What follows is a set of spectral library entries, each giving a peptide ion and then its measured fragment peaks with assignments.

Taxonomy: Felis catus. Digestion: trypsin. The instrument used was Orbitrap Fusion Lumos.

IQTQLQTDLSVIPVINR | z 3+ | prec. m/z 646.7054
-----
101.070 Th / 3.76 = imm Q,
102.054 Th / 2.53,
110.071 Th / 4.00,
120.080 Th / 7.99,
136.075 Th / 5.70,
169.133 Th / 8.06 = internal PV-CO,
175.118 Th / 8.42 = y1+,
178.238 Th / 7.29,
183.112 Th / 2.95,
183.149 Th / 2.93 = internal IP-CO,
197.127 Th / 9.66 = internal PV,
211.143 Th / 3.61 = internal IP,
213.086 Th / 3.12,
230.112 Th / 6.08 = internal QT,
230.169 Th / 8.73,
242.149 Th / 13.04 = b2+,
248.180 Th / 2.83,
272.134 Th / 3.44 = y2-NH3+,
298.138 Th / 3.40,
299.686 Th / 12.99 = y5++,
310.211 Th / 4.04 = internal VIP,
312.191 Th / 4.64,
343.196 Th / 4.93 = b3+,
345.139 Th / 2.84 = internal QTD,
376.274 Th / 6.49,
385.217 Th / 3.41 = y3-NH3+,
399.188 Th / 2.47,
402.244 Th / 8.89 = y3+,
406.707 Th / 6.20,
424.253 Th / 2.61 = internal PVIN,
433.293 Th / 3.31,
442.226 Th / 5.42,
453.243 Th / 3.75 = b4-H2O+,
458.221 Th / 2.76 = internal LQTD,
463.306 Th / 2.85,
471.254 Th / 10.41 = b4+,
501.313 Th / 6.51 = y4+,
559.327 Th / 5.84,
566.327 Th / 2.50 = b5-H2O+,
581.338 Th / 8.00 = y5-NH3+,
584.337 Th / 7.78 = b5+,
598.365 Th / 100.00 = y5+,
663.343 Th / 5.15,
672.410 Th / 2.96,
711.449 Th / 19.74 = y6+,
712.394 Th / 3.73 = b6+,
720.341 Th / 5.63,
755.447 Th / 5.11,
773.458 Th / 5.40,
810.517 Th / 9.39 = y7+,
812.408 Th / 3.84,
813.441 Th / 2.37 = b7+,
883.447 Th / 4.54,
897.548 Th / 14.94 = y8+,
928.470 Th / 9.01 = b8+,
930.477 Th / 3.80,
975.538 Th / 2.76,
980.467 Th / 2.48,
981.441 Th / 4.88,
982.513 Th / 4.56,
1010.630 Th / 2.47 = y9+,
1052.478 Th / 2.78,
1092.567 Th / 2.48,
1110.572 Th / 7.68 = b10-H2O+
-----
P(correct): 99%

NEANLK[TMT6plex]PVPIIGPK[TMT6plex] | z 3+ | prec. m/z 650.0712
-----
108.787 Th / 4.56,
110.071 Th / 13.60,
112.086 Th / 4.80,
120.080 Th / 7.93,
136.075 Th / 5.85,
157.563 Th / 5.00,
158.092 Th / 5.06,
169.132 Th / 5.70,
175.118 Th / 14.72,
178.239 Th / 21.04,
183.148 Th / 21.44,
185.781 Th / 5.43,
192.205 Th / 5.95,
195.746 Th / 5.31,
197.127 Th / 9.23,
199.070 Th / 5.54,
199.105 Th / 4.92,
211.143 Th / 16.48,
216.097 Th / 8.25 = a2+,
230.169 Th / 71.44 = tag ion,
244.091 Th / 20.50 = b2+,
253.078 Th / 5.33,
272.170 Th / 19.47,
288.201 Th / 98.39,
315.129 Th / 8.64 = b3+,
331.216 Th / 14.30,
340.698 Th / 6.21,
343.254 Th / 11.28,
376.274 Th / 29.13 = y1+,
416.253 Th / 8.62,
427.289 Th / 8.32 = y6++,
444.302 Th / 12.48,
473.326 Th / 39.51 = y2+,
475.259 Th / 5.63,
500.280 Th / 75.08,
530.347 Th / 63.09 = y3+,
554.383 Th / 10.52 = internal K[TMT6plex]PV,
556.699 Th / 6.00,
557.383 Th / 7.44,
579.318 Th / 7.98,
580.960 Th / 6.82,
585.386 Th / 12.11 = internal NLK[TMT6plex],
596.902 Th / 7.66,
597.402 Th / 39.32,
619.799 Th / 6.38,
622.365 Th / 21.13,
643.430 Th / 44.79 = y4+,
656.425 Th / 18.76 = internal ANLK[TMT6plex],
685.443 Th / 11.66,
756.513 Th / 9.76 = y5+,
799.942 Th / 6.68,
800.467 Th / 100.00,
813.811 Th / 11.78,
853.564 Th / 42.57 = y6+,
889.650 Th / 7.09,
899.508 Th / 17.53 = b6+,
957.498 Th / 7.30,
1012.544 Th / 39.62,
1049.681 Th / 10.26 = y8+,
1141.608 Th / 10.76,
1142.614 Th / 21.84,
1375.565 Th / 6.97,
1525.985 Th / 6.48,
1933.674 Th / 6.45
-----
P(correct): 99%